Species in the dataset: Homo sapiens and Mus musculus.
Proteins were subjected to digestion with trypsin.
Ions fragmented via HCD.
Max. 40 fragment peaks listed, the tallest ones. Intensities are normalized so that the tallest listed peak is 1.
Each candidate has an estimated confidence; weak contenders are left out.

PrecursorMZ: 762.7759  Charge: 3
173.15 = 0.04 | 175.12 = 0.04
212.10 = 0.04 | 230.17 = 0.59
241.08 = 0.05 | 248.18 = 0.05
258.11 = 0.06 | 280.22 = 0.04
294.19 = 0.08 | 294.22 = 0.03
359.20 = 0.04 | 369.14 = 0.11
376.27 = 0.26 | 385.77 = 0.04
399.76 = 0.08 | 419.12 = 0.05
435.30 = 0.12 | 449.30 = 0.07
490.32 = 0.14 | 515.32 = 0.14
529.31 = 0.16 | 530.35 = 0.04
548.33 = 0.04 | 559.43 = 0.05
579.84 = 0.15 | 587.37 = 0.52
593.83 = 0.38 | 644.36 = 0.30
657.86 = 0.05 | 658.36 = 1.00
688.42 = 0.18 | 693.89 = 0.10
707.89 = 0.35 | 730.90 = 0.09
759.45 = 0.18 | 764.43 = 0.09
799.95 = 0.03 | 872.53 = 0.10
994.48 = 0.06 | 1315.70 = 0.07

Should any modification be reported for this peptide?
Yes - a TMT 6/10/11-plex tag on the N-terminus, a TMT 6/10/11-plex tag on K1, carbamidomethylation on C5 and a TMT 6/10/11-plex tag on K14.

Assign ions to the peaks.
y1 (376.27), y2 (490.32), y3 (587.37), y3²⁺ (294.19), y4 (688.42), y5 (759.45), y6 (872.53), b1²⁺ (294.22), b3²⁺ (399.76), b4²⁺ (449.30), b5²⁺ (529.31), b6²⁺ (593.83), b7 (1315.70), b7²⁺ (658.36), b8²⁺ (707.89), b9²⁺ (764.43), b10²⁺ (799.95), a1 (559.43), int. PN (212.10), int. C[Carbamidomethyl]EE (419.12), cleaved tag (230.17)

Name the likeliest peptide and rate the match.
[TMT6plex]-K[TMT6plex]PNVC[Carbamidomethyl]EEVLATPNK[TMT6plex]
Certainty: 0.99
Other possibilities: nothing close

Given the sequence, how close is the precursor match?
By calculation the m/z is 762.7747, which means an error of +1.6 ppm.

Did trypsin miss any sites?
No site was missed.